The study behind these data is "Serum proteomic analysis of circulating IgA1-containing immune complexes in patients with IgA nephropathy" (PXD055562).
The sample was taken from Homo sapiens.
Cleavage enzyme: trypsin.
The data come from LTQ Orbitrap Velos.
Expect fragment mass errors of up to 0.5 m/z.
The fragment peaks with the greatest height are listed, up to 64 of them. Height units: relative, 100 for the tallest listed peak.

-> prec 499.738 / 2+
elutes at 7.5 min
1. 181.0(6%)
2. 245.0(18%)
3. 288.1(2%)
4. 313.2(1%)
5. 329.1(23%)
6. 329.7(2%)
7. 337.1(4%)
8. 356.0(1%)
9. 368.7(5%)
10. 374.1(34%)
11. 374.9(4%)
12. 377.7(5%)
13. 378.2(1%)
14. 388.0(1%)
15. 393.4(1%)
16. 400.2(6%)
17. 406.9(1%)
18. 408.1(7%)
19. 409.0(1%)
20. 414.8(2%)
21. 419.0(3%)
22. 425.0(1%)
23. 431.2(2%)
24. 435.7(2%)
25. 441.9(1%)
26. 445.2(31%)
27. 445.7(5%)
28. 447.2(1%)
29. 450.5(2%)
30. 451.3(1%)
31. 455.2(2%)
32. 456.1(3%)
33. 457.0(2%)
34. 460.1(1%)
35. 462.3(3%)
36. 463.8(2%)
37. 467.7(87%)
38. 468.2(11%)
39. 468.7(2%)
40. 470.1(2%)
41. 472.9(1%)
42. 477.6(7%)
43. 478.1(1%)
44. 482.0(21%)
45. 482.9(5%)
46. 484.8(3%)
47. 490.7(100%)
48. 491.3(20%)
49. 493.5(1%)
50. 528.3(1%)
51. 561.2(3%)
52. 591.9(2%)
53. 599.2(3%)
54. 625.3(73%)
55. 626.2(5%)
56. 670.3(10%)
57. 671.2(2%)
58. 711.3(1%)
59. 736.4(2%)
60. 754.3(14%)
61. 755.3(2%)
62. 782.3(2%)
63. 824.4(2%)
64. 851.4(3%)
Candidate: M[Oxidation]PEAGPAPGR
Probability correct: 0.55
Alternative assignments: n/a
Neutral mass: 997.461 Da
What each peak is:
490.7	precursor-H2O++
625.3	y7
374.1	b3
445.2	b4
329.1	y3
245.0	b2
754.3	y8
670.3	b7
400.2	y4
626.2	y7 M+1
377.7	y8++
374.9	b3 M+1
599.2	b6
851.4	y9
736.4	y8-H2O
671.2	b7 M+1
755.3	y8 M+1